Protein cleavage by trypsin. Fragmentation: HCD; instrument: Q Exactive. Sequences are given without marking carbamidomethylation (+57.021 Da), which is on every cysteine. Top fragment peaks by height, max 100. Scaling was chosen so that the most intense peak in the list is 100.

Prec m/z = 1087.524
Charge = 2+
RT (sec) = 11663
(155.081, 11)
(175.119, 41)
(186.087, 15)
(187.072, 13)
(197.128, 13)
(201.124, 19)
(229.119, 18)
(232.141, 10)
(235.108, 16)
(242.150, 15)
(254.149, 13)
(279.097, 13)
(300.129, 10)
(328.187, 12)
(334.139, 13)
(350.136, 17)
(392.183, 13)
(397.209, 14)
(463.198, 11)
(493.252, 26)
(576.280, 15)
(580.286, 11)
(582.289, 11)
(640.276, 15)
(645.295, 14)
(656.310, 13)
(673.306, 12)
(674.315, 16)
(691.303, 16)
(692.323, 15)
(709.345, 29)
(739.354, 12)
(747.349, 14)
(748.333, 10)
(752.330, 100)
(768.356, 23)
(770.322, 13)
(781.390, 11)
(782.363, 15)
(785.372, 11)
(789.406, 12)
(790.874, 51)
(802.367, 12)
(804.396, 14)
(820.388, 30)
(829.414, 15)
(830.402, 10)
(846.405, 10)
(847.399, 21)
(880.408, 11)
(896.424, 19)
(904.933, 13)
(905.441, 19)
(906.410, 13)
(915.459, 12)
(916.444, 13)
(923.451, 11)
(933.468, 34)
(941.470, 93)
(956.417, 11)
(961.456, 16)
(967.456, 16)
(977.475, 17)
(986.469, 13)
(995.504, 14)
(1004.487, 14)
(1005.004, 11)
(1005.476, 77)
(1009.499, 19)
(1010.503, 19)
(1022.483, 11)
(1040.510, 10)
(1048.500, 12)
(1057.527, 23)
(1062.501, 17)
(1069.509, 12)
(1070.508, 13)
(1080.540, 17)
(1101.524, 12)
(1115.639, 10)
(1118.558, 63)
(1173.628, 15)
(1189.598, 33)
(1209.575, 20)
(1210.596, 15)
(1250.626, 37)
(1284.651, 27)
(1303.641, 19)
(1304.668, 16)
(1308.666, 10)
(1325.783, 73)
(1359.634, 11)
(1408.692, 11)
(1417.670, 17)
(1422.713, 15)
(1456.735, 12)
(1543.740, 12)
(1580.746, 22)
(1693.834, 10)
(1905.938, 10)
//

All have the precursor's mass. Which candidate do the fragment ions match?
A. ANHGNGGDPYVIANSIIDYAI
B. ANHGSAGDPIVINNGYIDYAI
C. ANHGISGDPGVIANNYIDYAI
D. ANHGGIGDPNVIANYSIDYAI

The answer is C. Number of matched b and y ions: 6 for A, 8 for B, 17 for C and 7 for D.

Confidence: 0.90
Peaks accounted for: b2 (186.087); internal PGV (254.149); internal ANN (300.129); internal DYA (350.136); internal YID (392.183); b5 (493.252); b6 (580.286); b15++ (709.345); b8 (752.330); b16-NH3++ (782.363); b16++ (790.874); b18-NH3++ (896.424); b18++ (904.933); b18++ isotope (905.441); b10 (906.410); y8-H2O (967.456); a11 (977.475); b19++ (986.469); b11 (1005.476); b12-NH3 (1101.524); b12 (1118.558); b13 (1189.598); b14 (1303.641); b15 (1417.670); y13 (1422.713); b16 (1580.746); b17 (1693.834)